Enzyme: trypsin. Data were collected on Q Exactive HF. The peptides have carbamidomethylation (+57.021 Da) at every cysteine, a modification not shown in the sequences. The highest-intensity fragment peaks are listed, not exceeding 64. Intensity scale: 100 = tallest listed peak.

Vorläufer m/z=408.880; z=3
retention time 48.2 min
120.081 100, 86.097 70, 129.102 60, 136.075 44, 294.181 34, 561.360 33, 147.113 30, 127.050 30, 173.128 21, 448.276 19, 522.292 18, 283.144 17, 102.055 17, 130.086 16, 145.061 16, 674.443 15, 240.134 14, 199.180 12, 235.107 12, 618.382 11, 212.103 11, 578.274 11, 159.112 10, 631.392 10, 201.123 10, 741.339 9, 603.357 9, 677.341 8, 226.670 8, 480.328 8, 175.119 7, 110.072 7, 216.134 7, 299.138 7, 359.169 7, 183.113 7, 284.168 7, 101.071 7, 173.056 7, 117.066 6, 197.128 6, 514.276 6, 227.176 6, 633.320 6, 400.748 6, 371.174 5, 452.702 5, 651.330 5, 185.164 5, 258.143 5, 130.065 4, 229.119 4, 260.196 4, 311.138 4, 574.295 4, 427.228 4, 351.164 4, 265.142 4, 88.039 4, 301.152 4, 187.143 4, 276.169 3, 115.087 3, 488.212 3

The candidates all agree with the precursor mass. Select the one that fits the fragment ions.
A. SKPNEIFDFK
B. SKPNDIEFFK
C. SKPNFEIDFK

Choose C, SKPNFEIDFK. Matched b and y ions: 4 for A, 4 for B and 7 for C.

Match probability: 0.99
Peak annotations: 147.113: y1, 294.181: y2, 522.292: y4, 651.330: y5, 216.134: b2, 427.228: b4, 574.295: b5, 129.102: y1-H2O, 130.086: y1-NH3, 276.169: y2-H2O, 633.320: y5-H2O, 359.169: PNF internal, 488.212: PNFE internal, 86.097: imm. L/I, 88.039: imm. D, 102.055: imm. E, 120.081: imm. F